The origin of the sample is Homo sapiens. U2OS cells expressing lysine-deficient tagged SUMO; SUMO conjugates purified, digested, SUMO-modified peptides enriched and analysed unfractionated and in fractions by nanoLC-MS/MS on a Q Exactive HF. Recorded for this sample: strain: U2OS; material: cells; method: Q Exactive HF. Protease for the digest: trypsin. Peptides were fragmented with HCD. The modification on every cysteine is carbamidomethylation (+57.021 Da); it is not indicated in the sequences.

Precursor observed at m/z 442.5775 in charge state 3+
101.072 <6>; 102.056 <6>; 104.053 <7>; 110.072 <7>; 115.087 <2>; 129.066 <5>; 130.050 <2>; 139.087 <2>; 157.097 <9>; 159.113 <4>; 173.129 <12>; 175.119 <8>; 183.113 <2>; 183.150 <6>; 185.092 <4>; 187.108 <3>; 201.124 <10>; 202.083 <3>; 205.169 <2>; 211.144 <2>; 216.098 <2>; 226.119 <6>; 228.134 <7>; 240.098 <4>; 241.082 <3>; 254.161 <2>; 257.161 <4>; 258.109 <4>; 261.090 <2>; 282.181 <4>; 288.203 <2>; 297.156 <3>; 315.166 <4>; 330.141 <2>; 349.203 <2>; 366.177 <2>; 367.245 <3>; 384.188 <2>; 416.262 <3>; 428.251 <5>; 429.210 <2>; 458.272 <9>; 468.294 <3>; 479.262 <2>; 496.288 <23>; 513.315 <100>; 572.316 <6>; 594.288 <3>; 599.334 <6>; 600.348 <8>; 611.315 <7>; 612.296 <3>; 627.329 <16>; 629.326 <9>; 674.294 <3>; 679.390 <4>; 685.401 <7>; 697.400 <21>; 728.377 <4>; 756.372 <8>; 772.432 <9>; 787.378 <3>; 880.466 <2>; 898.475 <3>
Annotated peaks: 175.119 [y1], 288.203 [y2], 416.262 [y3], 513.315 [y4], 257.161 [y4²⁺], 600.348 [y5], 697.400 [y6], 349.203 [y6²⁺], 898.475 [y8], 201.124 [b2], 428.251 [b4], 629.326 [b6], 496.288 [y4-NH3], 679.390 [y6-H2O], 880.466 [y8-H2O], 183.113 [b2-H2O], 282.181 [b3-H2O], 611.315 [b6-H2O], 612.296 [b6-NH3], 173.129 [a2], 157.097 [int PS-CO], 159.113 [int SV-CO], 185.092 [int PS], 187.108 [int SV], 202.083 [int SN], 216.098 [int QS], 226.119 [int PQ], 228.134 [int VQ], 297.156 [int SVQ-H2O], 315.166 [int SVQ], 330.141 [int QSN], 429.210 [int VQSN], 101.072 [immonium Q]
Peptide call: LSVQSNPSPQLR (prob. 99%)
Molecular formula: C56H96N18O19 | Precursor error: +0.6 ppm | Intensity explained: 67% | Bond coverage: 8 of 11 | Neutral mass: 1324.711 Da | Residues whose order the peaks leave open: L1-S2, V3-Q4, S5-N6